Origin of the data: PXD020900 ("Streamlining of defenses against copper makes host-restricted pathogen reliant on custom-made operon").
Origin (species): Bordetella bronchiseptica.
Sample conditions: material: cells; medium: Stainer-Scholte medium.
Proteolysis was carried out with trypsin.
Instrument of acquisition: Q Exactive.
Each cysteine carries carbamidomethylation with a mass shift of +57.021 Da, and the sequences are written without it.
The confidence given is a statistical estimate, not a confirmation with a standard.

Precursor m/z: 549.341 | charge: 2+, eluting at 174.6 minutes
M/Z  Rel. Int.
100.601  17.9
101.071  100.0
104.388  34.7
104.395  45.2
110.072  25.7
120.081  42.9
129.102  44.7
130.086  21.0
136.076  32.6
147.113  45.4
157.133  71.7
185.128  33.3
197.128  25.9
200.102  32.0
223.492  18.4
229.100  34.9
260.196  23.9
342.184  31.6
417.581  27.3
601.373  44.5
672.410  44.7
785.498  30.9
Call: LAQLAPMLLK
Estimated confidence: 0.99
Modifications: none | Chemical formula: C51H92N12O12S | Matched intensity: 59% | Bonds covered: 6 of 9 | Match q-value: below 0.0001 | From protein: Glutathione S-transferase (L490_4696, A0ABR4RKU8) | Position in protein: 131-140 | Observed mass: 1096.667 Da | Order not fixed by the main ion series: L1-A2, P6-L8
Ions assigned: {"101.071": "imm Q", "129.102": "y1-H2O", "130.086": "y1-NH3", "147.113": "y1", "157.133": "a2", "185.128": "b2", "260.196": "y2", "342.184": "int PML", "601.373": "y5", "672.410": "y6", "785.498": "y7"}